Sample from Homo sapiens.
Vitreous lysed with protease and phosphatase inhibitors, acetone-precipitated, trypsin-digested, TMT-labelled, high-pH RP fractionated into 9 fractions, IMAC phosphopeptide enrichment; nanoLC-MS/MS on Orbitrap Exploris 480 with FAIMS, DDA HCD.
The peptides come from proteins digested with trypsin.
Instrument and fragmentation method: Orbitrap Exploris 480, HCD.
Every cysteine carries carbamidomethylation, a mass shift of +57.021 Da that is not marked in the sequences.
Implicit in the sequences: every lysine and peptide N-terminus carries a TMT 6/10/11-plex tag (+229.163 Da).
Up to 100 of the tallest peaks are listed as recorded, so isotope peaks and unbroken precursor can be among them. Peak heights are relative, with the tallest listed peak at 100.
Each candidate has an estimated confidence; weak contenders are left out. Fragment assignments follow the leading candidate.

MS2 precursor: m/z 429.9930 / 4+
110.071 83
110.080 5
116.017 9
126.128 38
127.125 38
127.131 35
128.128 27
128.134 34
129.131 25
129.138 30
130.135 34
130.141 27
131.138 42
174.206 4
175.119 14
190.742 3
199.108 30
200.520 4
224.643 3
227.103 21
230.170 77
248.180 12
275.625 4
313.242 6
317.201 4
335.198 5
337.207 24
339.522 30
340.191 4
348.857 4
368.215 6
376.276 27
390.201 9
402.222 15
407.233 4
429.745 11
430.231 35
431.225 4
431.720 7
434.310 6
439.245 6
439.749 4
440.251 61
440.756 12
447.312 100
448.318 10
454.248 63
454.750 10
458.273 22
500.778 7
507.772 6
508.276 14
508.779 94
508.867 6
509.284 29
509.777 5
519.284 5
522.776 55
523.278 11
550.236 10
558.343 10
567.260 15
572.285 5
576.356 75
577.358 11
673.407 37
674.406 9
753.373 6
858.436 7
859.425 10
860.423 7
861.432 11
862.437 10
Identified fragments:
imm(H) 110.07
reporter 126.13
reporter 127.13
reporter 127.13
reporter 128.13
reporter 128.13
reporter 129.13
reporter 129.14
reporter 130.14
reporter 130.14
reporter 131.14
internal-PE-CO 199.11
internal-PE 227.10
tag ion 230.17
y4²⁺ 337.21
b4³⁺ 348.86
y1 376.28
b1 390.20
y2 447.31
y2 13C 448.32
b3²⁺ 454.25
b3²⁺ 13C 454.75
b4²⁺ 522.78
b4²⁺ 13C 523.28
b2 550.24
y3-H2O 558.34
y3 576.36
y3 13C 577.36
y4 673.41
y4 13C 674.41
ID: CCKHPEAK
Certainty: secure
Modified residues: only the fixed ones
Monoisotopic mass: 1715.9420 Da
Error: +0.5 ppm
Intensity explained: 65%
Cleavages seen: 7 of 7
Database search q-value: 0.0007
Source protein: Albumin (ALB, P02768)
Neutral mass: 1715.943 Da
Order not shown by the fragments: none